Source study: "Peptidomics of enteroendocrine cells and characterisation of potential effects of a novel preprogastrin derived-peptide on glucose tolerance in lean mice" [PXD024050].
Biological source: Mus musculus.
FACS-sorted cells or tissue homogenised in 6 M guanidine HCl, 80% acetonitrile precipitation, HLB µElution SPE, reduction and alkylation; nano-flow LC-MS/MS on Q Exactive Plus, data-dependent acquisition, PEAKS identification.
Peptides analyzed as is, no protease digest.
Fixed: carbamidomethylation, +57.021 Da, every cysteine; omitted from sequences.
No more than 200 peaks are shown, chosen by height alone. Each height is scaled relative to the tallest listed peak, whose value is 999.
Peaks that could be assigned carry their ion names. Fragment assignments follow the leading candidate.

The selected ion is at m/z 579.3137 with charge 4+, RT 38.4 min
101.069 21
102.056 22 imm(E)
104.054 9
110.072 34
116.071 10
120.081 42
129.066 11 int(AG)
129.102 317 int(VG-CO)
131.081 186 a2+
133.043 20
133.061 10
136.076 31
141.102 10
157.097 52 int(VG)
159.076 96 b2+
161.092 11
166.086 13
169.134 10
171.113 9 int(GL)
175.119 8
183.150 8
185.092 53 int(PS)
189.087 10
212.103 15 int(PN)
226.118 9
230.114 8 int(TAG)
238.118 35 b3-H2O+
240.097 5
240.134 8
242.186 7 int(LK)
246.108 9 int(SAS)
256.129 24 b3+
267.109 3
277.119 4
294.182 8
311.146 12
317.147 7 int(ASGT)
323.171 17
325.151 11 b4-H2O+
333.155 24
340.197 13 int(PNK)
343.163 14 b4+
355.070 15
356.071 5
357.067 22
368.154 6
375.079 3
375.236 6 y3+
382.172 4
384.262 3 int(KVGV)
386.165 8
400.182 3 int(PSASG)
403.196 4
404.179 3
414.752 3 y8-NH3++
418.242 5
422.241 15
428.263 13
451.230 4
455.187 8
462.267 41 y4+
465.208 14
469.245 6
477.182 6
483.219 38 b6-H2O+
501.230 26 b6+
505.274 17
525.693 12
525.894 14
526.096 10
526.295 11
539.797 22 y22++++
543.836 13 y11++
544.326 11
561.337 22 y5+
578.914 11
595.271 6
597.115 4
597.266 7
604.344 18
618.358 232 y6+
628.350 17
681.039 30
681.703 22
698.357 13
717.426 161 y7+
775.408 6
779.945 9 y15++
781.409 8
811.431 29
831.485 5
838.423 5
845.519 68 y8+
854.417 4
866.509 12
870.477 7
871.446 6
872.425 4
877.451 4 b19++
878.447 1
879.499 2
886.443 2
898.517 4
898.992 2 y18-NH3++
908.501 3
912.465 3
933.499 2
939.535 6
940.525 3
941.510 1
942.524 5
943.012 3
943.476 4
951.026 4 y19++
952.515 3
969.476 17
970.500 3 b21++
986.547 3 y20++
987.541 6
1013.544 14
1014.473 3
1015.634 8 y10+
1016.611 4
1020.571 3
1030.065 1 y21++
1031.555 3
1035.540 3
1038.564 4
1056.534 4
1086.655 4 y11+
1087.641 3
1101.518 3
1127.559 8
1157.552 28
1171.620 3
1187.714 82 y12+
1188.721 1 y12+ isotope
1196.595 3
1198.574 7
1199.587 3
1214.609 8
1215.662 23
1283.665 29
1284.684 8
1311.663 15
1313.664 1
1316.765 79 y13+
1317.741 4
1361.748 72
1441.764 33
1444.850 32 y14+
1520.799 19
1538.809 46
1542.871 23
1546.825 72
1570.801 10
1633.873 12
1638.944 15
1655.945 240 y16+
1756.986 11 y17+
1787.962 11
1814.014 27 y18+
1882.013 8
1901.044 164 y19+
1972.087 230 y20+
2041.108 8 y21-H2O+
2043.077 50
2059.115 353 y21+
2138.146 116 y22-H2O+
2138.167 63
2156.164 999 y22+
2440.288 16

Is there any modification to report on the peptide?
No, there is none to report.

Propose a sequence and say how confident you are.
SAPSASGTPNKETAGLKVGVSSRI, very high